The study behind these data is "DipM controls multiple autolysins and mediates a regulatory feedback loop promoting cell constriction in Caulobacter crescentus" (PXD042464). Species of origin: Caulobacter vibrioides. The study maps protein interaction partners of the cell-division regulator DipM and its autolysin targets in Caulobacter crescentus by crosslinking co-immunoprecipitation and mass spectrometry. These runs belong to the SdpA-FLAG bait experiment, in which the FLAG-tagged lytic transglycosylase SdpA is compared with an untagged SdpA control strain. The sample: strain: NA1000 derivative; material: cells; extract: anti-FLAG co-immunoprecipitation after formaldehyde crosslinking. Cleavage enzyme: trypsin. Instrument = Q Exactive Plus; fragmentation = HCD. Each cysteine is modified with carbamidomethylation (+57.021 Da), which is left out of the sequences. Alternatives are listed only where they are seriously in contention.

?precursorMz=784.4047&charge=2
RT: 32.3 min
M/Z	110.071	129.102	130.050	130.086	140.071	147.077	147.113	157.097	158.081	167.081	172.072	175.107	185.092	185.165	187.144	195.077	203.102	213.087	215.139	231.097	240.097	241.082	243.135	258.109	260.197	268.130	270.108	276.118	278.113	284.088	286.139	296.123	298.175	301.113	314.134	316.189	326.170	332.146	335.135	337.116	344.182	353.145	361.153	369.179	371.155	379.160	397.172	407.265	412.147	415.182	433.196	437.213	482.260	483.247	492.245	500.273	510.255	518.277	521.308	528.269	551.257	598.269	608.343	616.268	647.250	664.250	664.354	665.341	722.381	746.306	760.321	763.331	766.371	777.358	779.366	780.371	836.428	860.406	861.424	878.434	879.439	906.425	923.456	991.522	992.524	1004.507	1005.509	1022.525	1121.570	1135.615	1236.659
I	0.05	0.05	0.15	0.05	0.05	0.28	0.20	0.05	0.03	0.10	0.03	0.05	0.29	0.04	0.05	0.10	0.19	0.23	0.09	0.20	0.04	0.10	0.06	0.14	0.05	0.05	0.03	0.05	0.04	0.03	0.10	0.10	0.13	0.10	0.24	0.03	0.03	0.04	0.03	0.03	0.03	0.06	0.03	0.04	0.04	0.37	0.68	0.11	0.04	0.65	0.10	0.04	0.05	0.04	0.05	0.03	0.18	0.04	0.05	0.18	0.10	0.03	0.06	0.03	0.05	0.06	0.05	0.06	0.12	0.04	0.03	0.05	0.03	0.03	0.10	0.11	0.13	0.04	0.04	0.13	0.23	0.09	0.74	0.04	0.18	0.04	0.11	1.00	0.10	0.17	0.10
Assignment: ETTTIVSNNSNFIK (0.99)
PTMs: none | Share of listed intensity explained: 49% | Cleavages seen: 12 of 13 | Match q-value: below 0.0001 | Protein match: Peptidyl-dipeptidase DCP (CCNA_03816, A0A0H3CG38) | Location: 461-474 | Species: Caulobacter vibrioides | Order not shown by the fragments: E1-T2
Matched peaks: y1-H2O (129.102) | y1-NH3 (130.086) | y1 (147.113) | internal-TI-CO (187.144) | a2 (203.102) | b2-H2O (213.087) | internal-TI (215.139) | b2 (231.097) | y2 (260.197) | internal-TTI-H2O (298.175) | b3-H2O (314.134) | internal-TTI (316.189) | b3 (332.146) | y3 (407.265) | b4-H2O (415.182) | b4 (433.196) | y4 (521.308) | b5-H2O (528.269) | y5 (608.343) | y6 (722.381) | y7 (836.428) | y8-NH3 (906.425) | y8 (923.456) | y9-H2O (1004.507) | y9-NH3 (1005.509) | y9 (1022.525) | y10 (1135.615) | y11 (1236.659)